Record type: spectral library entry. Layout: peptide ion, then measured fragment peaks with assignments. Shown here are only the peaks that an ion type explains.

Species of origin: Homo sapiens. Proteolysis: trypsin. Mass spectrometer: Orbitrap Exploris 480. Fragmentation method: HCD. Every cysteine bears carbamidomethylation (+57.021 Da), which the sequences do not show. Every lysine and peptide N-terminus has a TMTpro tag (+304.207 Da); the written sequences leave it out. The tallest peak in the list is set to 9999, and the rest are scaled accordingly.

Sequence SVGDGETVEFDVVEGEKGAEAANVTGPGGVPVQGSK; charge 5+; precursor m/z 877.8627
- 120.081 1715 (immonium F)
- 155.081 925 (GP internal)
- 169.133 4174 (VP-28 internal)
- 173.128 608 (TV-28 internal)
- 186.087 539 (AN internal)
- 186.123 393 (NV-28 internal)
- 187.071 511 (GE internal)
- 197.128 2254 (VP internal)
- 201.123 908 (TV internal)
- 212.103 1808 (GPG internal)
- 214.118 346 (NV internal)
- 229.118 1268 (VE internal)
- 263.102 427 (FD internal)
- 269.124 789 (GPGG internal)
- 269.679 590 (y2^2)
- 305.214 1279 (cleaved tag)
- 311.171 1195 (PGGV internal)
- 325.187 1836 (PVQ internal)
- 330.165 654 (ETV internal)
- 353.214 2015 (y4-18^2)
- 362.171 350 (FDV internal)
- 362.219 959 (y4^2)
- 374.134 1054 (EFD-18 internal)
- 392.145 1200 (EFD internal)
- 392.246 945 (b1)
- 451.319 3164 (y1)
- 451.767 373 (y6-17^2)
- 460.280 4143 (y6^2)
- 469.240 1246 (PVQGS internal)
- 491.213 703 (VEFD internal)
- 491.314 1499 (b2)
- 538.352 2080 (y2)
- 548.336 790 (b3)
- 595.373 7836 (y3)
- 615.363 540 (y10^2)
- 619.373 1014 (GEK internal)
- 643.872 393 (y11^2)
- 663.365 2920 (b4)
- 676.394 380 (GEKG internal)
- 690.413 397 (EKGA internal)
- 705.422 659 (y4-18)
- 706.405 1786 (y4-17)
- 720.383 1222 (b5)
- 723.432 4084 (y4)
- 748.415 716 (EGEK internal)
- 822.500 848 (y5)
- 849.427 4165 (b6)
- 901.542 529 (y6-18)
- 902.530 399 (y6-17)
- 919.552 9999 (y6)
- 932.463 3310 (b7-18)
- 950.474 3930 (b7)
- 1031.532 715 (b8-18)
- 1049.542 3401 (b8)
- 1178.585 2419 (b9)
- 1193.617 610 (b17^2)
- 1257.645 457 (b19^2)
- 1286.738 339 (y11)
- 1322.167 477 (b20^2)
- 1325.655 428 (b10)
- 1440.680 1404 (b11)
- 1539.750 577 (b12)
Estimated confidence: secure, 99%